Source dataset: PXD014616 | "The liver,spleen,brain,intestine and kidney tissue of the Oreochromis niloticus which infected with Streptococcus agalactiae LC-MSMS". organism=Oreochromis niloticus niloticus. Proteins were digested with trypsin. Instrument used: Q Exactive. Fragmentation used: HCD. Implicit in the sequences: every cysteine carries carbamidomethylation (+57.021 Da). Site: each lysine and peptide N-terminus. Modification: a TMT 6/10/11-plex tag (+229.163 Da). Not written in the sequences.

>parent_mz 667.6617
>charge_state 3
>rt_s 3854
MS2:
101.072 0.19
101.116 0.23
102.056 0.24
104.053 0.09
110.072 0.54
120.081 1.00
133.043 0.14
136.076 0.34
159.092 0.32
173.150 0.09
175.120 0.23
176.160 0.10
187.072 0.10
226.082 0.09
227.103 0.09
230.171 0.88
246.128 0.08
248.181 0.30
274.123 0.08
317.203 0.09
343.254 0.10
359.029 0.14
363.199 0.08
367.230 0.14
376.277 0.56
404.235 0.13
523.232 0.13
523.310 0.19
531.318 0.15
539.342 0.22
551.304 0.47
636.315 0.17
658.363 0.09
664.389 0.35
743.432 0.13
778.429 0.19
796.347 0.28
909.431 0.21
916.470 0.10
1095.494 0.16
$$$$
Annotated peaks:
175.120 y1 +R
363.199 y3 +TS
523.232 y4 +C
636.315 y5 +L
796.347 y6 +C
909.431 y7 +I
1095.494 y9 +GE
317.203 b1 +S
404.235 b2 +S
551.304 b3 +F
664.389 b4 +L
778.429 b5 +N
523.310 a3
187.072 internal GE
246.128 internal IC-CO
274.123 internal IC
101.072 imm. Q
102.056 imm. E
120.081 imm. F
133.043 imm. C(cam)
230.171 cleaved tag
Assignment: SSFLNQGEICLCTSR (confidence 99%)
Formula: C80[13C]4H138N23[15N]O28S2
Precursor error: -1.3 ppm
Explained intensity: 59%
Cleavages seen: 12 of 14
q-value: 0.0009
Source protein: 2-aminomuconic semialdehyde dehydrogenase (ALDH8A1, I3IVE4)
Residues: 281-295
Organism: Oreochromis niloticus
Precursor neutral mass: 1999.963 Da